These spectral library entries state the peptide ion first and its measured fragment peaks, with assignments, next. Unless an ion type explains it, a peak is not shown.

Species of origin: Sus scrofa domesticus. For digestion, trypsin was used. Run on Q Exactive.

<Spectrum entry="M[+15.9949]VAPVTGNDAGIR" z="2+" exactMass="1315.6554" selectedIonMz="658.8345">
<msms>
  <pt mz="141.102" intensity="4" label="int. AP-28"/>
  <pt mz="169.097" intensity="7" label="int. AP"/>
  <pt mz="169.133" intensity="12" label="int. PV-28"/>
  <pt mz="173.128" intensity="5" label="int. VT-28"/>
  <pt mz="175.119" intensity="15" label="y1"/>
  <pt mz="183.113" intensity="14" label="b2-64"/>
  <pt mz="197.129" intensity="5" label="int. PV"/>
  <pt mz="201.123" intensity="3" label="int. VT"/>
  <pt mz="219.116" intensity="46" label="a2"/>
  <pt mz="247.110" intensity="55" label="b2"/>
  <pt mz="254.149" intensity="24" label="b3-64"/>
  <pt mz="318.147" intensity="52" label="b3"/>
  <pt mz="355.198" intensity="4" label="int. PVTG"/>
  <pt mz="416.261" intensity="23" label="y4"/>
  <pt mz="500.261" intensity="7" label="y10(2+)"/>
  <pt mz="702.351" intensity="13" label="y7"/>
  <pt mz="803.399" intensity="31" label="y8"/>
  <pt mz="902.464" intensity="11" label="y9"/>
  <pt mz="982.494" intensity="6" label="y10-17"/>
  <pt mz="999.520" intensity="100" label="y10"/>
  <pt mz="1070.556" intensity="24" label="y11"/>
</msms>
</Spectrum>
Certainty: 0.99

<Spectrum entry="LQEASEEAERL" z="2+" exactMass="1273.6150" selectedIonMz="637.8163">
<msms>
  <pt mz="101.071" intensity="6" label="immonium Q"/>
  <pt mz="102.055" intensity="8" label="immonium E"/>
  <pt mz="201.087" intensity="7" label="int. EA"/>
  <pt mz="214.154" intensity="6" label="a2"/>
  <pt mz="217.082" intensity="5" label="int. SE"/>
  <pt mz="225.123" intensity="28" label="b2-17"/>
  <pt mz="240.097" intensity="5" label="int. QE-18"/>
  <pt mz="242.150" intensity="54" label="b2"/>
  <pt mz="258.107" intensity="10" label="int. QE"/>
  <pt mz="288.202" intensity="11" label="y2"/>
  <pt mz="329.145" intensity="5" label="int. QEA"/>
  <pt mz="371.192" intensity="9" label="b3"/>
  <pt mz="488.282" intensity="22" label="y4"/>
  <pt mz="572.264" intensity="14" label="b10(2+)"/>
  <pt mz="617.324" intensity="18" label="y5"/>
  <pt mz="746.369" intensity="15" label="y6"/>
  <pt mz="833.397" intensity="43" label="y7"/>
  <pt mz="904.436" intensity="57" label="y8"/>
  <pt mz="1015.466" intensity="17" label="y9-18"/>
  <pt mz="1033.478" intensity="100" label="y9"/>
  <pt mz="1144.517" intensity="17" label="y10-17"/>
</msms>
</Spectrum>
Certainty: 0.99

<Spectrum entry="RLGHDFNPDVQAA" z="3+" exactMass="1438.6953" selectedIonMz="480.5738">
<msms>
  <pt mz="101.071" intensity="50" label="immonium Q"/>
  <pt mz="110.072" intensity="52" label="immonium H"/>
  <pt mz="120.081" intensity="80" label="immonium F"/>
  <pt mz="161.092" intensity="27" label="y2"/>
  <pt mz="290.153" intensity="20" label="b5(2+)"/>
  <pt mz="363.687" intensity="14" label="b6(2+)"/>
  <pt mz="420.709" intensity="100" label="b7(2+)"/>
  <pt mz="469.234" intensity="18" label="b8(2+)"/>
  <pt mz="518.235" intensity="22" label="b9-17(2+)"/>
  <pt mz="526.749" intensity="92" label="b9(2+)"/>
  <pt mz="579.299" intensity="33" label="b5"/>
  <pt mz="840.409" intensity="40" label="b7"/>
</msms>
</Spectrum>
Certainty: 0.99

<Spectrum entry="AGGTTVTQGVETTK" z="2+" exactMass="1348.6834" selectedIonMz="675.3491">
<msms>
  <pt mz="129.066" intensity="12" label="b2"/>
  <pt mz="129.102" intensity="9" label="y1-18"/>
  <pt mz="147.113" intensity="15" label="y1"/>
  <pt mz="173.129" intensity="9" label="int. TV-28"/>
  <pt mz="186.087" intensity="13" label="b3"/>
  <pt mz="201.123" intensity="10" label="int. TV"/>
  <pt mz="230.114" intensity="9" label="int. TQ"/>
  <pt mz="248.160" intensity="13" label="y2"/>
  <pt mz="259.139" intensity="8" label="a4"/>
  <pt mz="269.124" intensity="18" label="b4-18"/>
  <pt mz="287.134" intensity="10" label="b4"/>
  <pt mz="332.145" intensity="21" label="int. ETT"/>
  <pt mz="349.208" intensity="23" label="y3"/>
  <pt mz="370.172" intensity="20" label="b5-18"/>
  <pt mz="386.203" intensity="8" label="int. VTQG"/>
  <pt mz="460.239" intensity="11" label="y4-18"/>
  <pt mz="469.238" intensity="13" label="b6-18"/>
  <pt mz="478.251" intensity="24" label="y4"/>
  <pt mz="577.315" intensity="4" label="y5"/>
  <pt mz="634.341" intensity="44" label="y6"/>
  <pt mz="745.372" intensity="21" label="y7-17"/>
  <pt mz="762.406" intensity="16" label="y7"/>
  <pt mz="845.427" intensity="8" label="y8-18"/>
  <pt mz="863.446" intensity="100" label="y8"/>
  <pt mz="962.514" intensity="36" label="y9"/>
  <pt mz="1063.560" intensity="27" label="y10"/>
</msms>
</Spectrum>
Certainty: 0.99

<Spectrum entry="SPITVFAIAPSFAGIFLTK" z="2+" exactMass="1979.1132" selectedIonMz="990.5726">
<msms>
  <pt mz="120.081" intensity="16" label="immonium F"/>
  <pt mz="129.102" intensity="15" label="y1-18"/>
  <pt mz="157.097" intensity="23" label="a2"/>
  <pt mz="183.149" intensity="25" label="int. PI-28"/>
  <pt mz="185.092" intensity="32" label="b2"/>
  <pt mz="211.144" intensity="17" label="int. PI"/>
  <pt mz="248.160" intensity="17" label="y2"/>
  <pt mz="280.164" intensity="22" label="b3-18"/>
  <pt mz="294.180" intensity="53" label="int. PIT-18"/>
  <pt mz="298.176" intensity="24" label="b3"/>
  <pt mz="312.191" intensity="20" label="int. PIT"/>
  <pt mz="318.180" intensity="12" label="int. VFA"/>
  <pt mz="381.212" intensity="96" label="b4-18"/>
  <pt mz="399.223" intensity="38" label="b4"/>
  <pt mz="419.226" intensity="15" label="int. TVFA"/>
  <pt mz="470.298" intensity="12" label="a5"/>
  <pt mz="480.281" intensity="64" label="b5-18"/>
  <pt mz="498.291" intensity="20" label="b5"/>
  <pt mz="508.312" intensity="48" label="y4"/>
  <pt mz="573.301" intensity="24" label="int. PSFAGI"/>
  <pt mz="627.351" intensity="12" label="b6-18"/>
  <pt mz="645.354" intensity="15" label="b6"/>
  <pt mz="678.418" intensity="31" label="y6"/>
  <pt mz="698.386" intensity="20" label="b7-18"/>
  <pt mz="716.395" intensity="17" label="b7"/>
  <pt mz="749.459" intensity="17" label="y7"/>
  <pt mz="896.527" intensity="10" label="y8"/>
  <pt mz="1080.607" intensity="100" label="y10"/>
  <pt mz="1151.643" intensity="59" label="y11"/>
  <pt mz="1264.734" intensity="23" label="y12"/>
  <pt mz="1335.767" intensity="24" label="y13"/>
  <pt mz="1482.833" intensity="31" label="y14"/>
</msms>
</Spectrum>
Certainty: 0.90